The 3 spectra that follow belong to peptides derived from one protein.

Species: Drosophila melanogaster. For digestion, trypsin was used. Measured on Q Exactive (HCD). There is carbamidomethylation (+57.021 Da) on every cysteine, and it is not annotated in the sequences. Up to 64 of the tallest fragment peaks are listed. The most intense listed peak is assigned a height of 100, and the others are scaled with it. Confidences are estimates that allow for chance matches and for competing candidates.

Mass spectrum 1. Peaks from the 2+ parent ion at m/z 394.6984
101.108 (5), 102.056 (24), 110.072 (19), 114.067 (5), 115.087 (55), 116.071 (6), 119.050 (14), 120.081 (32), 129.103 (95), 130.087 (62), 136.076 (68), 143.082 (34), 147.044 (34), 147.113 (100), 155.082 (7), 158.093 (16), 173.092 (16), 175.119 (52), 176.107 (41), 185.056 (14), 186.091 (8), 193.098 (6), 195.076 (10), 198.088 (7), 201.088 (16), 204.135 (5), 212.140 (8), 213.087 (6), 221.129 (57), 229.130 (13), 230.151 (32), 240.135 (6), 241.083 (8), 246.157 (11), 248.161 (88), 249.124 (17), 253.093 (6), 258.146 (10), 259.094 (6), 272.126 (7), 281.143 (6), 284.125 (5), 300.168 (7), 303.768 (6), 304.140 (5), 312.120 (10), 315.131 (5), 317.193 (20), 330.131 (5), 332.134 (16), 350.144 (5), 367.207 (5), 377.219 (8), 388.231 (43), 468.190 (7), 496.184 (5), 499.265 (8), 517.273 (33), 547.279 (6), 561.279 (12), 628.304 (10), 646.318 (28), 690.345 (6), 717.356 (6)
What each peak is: 115.087 (a2), 175.119 (y1), 388.231 (y4), 143.082 (b2), 517.273 (y5), 646.318 (y6), 102.056 (E immonium), 317.193 (y3), 158.093 (y1-17), 229.130 (y2-17), 246.157 (y2), 312.120 (int AEE-18), 628.304 (y6-18), 499.265 (y5-18), 272.126 (b3), 300.168 (y3-17), 717.356 (y7), 330.131 (int AEE)
Top hit: AAEEAAAR (prob. 99%)

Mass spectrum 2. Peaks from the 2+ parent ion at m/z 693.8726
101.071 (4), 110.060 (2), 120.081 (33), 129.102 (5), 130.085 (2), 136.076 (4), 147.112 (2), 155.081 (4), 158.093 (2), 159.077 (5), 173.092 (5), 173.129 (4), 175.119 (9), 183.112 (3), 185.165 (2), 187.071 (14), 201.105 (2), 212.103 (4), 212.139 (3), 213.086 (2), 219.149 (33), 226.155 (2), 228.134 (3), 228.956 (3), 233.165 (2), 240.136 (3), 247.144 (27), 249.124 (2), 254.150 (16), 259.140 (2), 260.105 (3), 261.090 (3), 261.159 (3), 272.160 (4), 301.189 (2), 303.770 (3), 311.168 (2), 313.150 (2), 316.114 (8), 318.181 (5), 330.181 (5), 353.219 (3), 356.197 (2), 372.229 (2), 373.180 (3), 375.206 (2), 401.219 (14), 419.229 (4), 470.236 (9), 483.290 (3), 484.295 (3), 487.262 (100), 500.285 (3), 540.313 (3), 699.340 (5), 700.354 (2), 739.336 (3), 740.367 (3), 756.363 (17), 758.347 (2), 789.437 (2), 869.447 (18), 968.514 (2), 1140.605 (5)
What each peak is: 487.262 (y4), 120.081 (F immonium), 219.149 (a2), 247.144 (b2), 869.447 (y8), 756.363 (y7), 254.150 (int VAT-18), 401.219 (b4-18), 470.236 (y4-17), 175.119 (y1), 318.181 (b3), 173.092 (int AT), 699.340 (y6), 1140.605 (y11), 272.160 (int VAT), 212.103 (int PN), 155.081 (int GP), 419.229 (b4), 373.180 (y3-17), 500.285 (b5-18), 739.336 (y7-17), 968.514 (y9), 259.140 (y2-17), 213.086 (int PD), 158.093 (y1-17), 313.150 (int PNT)
Top hit: FVATVIGPDPNTR (prob. 99%)

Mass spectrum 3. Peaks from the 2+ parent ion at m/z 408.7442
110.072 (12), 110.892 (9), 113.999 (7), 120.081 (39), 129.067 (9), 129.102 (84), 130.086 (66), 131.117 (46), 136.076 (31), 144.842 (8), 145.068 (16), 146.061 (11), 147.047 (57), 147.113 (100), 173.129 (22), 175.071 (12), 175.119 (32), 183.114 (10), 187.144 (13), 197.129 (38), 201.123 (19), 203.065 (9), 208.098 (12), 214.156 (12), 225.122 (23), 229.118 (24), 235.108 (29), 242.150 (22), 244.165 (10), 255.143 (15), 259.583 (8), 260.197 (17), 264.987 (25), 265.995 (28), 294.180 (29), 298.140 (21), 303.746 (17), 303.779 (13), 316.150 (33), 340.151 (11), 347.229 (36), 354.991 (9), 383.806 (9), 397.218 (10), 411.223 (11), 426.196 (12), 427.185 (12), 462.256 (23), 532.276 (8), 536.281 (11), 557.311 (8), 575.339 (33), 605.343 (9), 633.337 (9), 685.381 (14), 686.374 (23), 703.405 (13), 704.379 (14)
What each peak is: 147.113 (y1), 129.102 (y1-18), 130.086 (y1-17), 347.229 (y3), 316.150 (int LDS), 575.339 (y5), 225.122 (b2-17), 686.374 (y6-17), 462.256 (y4), 242.150 (b2), 298.140 (int LDS-18), 260.197 (y2), 685.381 (y6-18), 214.156 (a2)
Top hit: IQLDSLK (prob. 99%)

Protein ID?
Stretchin-Mlck, isoform R (Strn-Mlck, A1ZA73).